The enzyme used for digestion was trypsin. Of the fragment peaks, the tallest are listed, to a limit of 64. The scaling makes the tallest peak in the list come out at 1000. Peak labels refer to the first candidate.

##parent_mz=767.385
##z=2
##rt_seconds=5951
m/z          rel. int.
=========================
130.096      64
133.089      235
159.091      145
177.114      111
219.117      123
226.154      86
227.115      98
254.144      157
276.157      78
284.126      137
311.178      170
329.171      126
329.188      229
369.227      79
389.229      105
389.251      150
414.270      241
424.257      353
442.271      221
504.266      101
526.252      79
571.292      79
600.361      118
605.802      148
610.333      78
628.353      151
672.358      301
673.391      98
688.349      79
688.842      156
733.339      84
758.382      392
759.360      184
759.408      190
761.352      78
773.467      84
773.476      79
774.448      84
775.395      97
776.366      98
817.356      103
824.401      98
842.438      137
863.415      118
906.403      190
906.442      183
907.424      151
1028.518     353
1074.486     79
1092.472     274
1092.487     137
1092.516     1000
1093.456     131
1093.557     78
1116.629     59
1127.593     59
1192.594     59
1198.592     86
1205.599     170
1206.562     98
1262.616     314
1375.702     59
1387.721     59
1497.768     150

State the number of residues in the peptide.
Length: 14 residues.

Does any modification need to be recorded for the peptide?
Yes. Present: oxidation on M7.

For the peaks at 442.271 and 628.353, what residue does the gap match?
Gap of 186.082 observed, consistent with residue mass 186.079 for tryptophan (W).

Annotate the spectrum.
- 159.091: W immonium
- 276.157: y2
- 284.126: int(PAD)
- 311.178: b4-H2O
- 329.188: b4
- 424.257: b5-H2O
- 442.271: b5
- 504.266: y4
- 526.252: int(PADLE)
- 610.333: b6-H2O
- 628.353: b6
- 672.358: y6
- 688.349: y12 2+
- 758.382: precursor-H2O 2+
- 759.408: y7
- 775.395: b7
- 842.438: y8-CH4SO
- 906.442: y8
- 1028.518: y9-CH4SO
- 1074.486: y9-H2O
- 1092.516: y9
- 1205.599: y10
- 1262.616: y11
- 1375.702: y12

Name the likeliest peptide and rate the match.
  GTLGIWM[Oxidation]SPADLEK, probability 99%

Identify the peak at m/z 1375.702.
It is y12 at m/z 1375.702: the last 12 residues (LGIWMSPADLEK), charge 1+.

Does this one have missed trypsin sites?
None.

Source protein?
phosphoenolpyruvate carboxykinase (GTP) (D915_000563, A0A4E0RNQ1), residues 142 to 155.